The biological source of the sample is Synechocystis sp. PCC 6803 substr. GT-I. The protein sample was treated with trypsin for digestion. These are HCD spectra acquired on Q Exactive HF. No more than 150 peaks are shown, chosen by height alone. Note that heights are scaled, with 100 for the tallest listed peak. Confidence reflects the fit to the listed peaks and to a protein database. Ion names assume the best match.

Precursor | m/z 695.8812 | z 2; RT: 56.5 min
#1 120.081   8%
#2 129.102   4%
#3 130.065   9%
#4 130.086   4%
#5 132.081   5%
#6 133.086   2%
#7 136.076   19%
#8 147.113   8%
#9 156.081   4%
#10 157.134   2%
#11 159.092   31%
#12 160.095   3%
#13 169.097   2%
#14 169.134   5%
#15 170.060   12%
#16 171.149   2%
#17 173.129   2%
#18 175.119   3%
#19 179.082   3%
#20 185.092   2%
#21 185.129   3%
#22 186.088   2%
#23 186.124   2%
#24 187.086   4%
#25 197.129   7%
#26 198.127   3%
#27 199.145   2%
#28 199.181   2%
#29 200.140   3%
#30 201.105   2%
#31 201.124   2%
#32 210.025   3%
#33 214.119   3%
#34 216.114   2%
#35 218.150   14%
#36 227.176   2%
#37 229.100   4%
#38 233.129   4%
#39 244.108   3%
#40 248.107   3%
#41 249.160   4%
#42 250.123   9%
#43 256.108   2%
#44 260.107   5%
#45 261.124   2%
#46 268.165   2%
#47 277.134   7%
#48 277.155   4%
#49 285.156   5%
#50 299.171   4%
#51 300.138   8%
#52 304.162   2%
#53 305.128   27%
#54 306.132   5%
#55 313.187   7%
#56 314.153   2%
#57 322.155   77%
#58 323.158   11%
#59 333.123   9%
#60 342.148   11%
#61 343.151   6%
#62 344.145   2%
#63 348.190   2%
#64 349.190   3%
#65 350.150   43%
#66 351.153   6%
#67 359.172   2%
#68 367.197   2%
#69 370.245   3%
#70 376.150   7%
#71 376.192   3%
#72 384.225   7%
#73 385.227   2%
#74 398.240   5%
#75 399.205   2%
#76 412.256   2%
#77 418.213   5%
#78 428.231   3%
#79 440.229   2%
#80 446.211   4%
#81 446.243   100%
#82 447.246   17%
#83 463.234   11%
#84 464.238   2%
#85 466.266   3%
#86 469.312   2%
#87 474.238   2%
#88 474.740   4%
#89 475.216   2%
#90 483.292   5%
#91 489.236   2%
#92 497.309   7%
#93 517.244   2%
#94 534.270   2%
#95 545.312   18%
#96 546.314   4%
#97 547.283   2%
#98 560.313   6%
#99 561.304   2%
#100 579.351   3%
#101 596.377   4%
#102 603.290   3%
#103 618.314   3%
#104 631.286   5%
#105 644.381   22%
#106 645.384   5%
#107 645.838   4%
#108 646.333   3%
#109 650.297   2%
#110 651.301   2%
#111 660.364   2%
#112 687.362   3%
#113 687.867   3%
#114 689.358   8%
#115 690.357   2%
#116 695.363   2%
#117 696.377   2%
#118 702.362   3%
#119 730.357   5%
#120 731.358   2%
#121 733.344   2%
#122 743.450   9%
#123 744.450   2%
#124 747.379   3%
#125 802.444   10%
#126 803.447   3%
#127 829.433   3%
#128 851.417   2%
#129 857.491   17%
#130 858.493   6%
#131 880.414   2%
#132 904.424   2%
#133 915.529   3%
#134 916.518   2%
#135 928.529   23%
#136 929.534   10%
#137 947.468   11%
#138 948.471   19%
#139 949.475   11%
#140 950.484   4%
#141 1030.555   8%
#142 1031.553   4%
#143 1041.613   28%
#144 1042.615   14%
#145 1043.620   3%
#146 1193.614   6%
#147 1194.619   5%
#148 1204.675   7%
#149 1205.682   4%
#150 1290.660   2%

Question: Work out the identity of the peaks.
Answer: 147.113 -> y1; 218.150 -> y2; 349.190 -> y3; 446.243 -> y4; 545.312 -> y5; 644.381 -> y6; 743.450 -> y7; 857.491 -> y8; 928.529 -> y9; 1041.613 -> y10; 1204.675 -> y11; 350.150 -> b2; 463.234 -> b3; 534.270 -> b4; 747.379 -> b6; 129.102 -> y1-H2O; 130.086 -> y1-NH3; 200.140 -> y2-H2O; 201.124 -> y2-NH3; 428.231 -> y4-H2O; 631.286 -> b5-NH3; 730.357 -> b6-NH3; 322.155 -> a2; 687.362 -> prec-NH3++; 157.134 -> LA-CO internal; 171.149 -> VV-CO internal; 185.129 -> LA internal; 186.088 -> AN internal; 186.124 -> NV-CO internal; 199.145 -> VV internal; 201.105 -> PM-CO internal; 214.119 -> NV internal; 229.100 -> PM internal; 249.160 -> YL-CO internal; 277.155 -> YL internal; 285.156 -> ANV internal; 299.171 -> LAN internal; 300.138 -> PMA internal; 313.187 -> NVV internal; 348.190 -> YLA internal; 384.225 -> ANVV internal; 398.240 -> LANV internal; 399.205 -> VPMA internal; 412.256 -> NVVV internal; 136.076 -> immonium Y; 159.092 -> immonium W; 160.095 -> immonium W iso1; 323.158 -> a2 iso1; 351.153 -> b2 iso1; 385.227 -> ANVV internal iso1; 447.246 -> y4 iso1; 464.238 -> b3 iso1; 546.314 -> y5 iso1; 645.384 -> y6 iso1; 687.867 -> prec-NH3++ iso1; 731.358 -> b6-NH3 iso1; 744.450 -> y7 iso1; 858.493 -> y8 iso1; 929.534 -> y9 iso1; 1042.615 -> y10 iso1; 1043.620 -> y10 iso2; 1205.682 -> y11 iso1

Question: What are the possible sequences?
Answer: WYLANVVVPMAK
Confidence in the match: confident
Another precursor seems to contribute: VPYDILEAISNR (2+), giving 175.119 -> y1; 197.129 -> b2; 376.192 -> y3; 475.216 -> b4; 560.313 -> y5; 689.358 -> y6; 802.444 -> y7; 915.529 -> y8; 1030.555 -> y9; 1193.614 -> y10